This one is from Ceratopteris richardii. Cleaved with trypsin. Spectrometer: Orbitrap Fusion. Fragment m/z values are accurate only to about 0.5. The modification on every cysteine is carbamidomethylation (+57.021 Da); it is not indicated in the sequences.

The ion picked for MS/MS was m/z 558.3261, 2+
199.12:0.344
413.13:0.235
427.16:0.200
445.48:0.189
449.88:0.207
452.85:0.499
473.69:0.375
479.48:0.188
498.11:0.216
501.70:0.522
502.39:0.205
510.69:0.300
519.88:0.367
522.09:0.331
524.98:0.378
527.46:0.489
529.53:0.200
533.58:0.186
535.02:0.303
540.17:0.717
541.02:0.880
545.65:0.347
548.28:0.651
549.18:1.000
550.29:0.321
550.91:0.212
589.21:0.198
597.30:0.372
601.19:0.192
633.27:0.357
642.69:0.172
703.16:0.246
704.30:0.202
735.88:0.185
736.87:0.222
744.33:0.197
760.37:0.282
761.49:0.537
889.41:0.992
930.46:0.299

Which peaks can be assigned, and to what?
199.12	a2
445.48	y7²⁺
501.70	y8²⁺
549.18	precursor-H2O²⁺
597.30	y5
760.37	y6
889.41	y7

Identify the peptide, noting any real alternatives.
LIEYHVLTK (strong)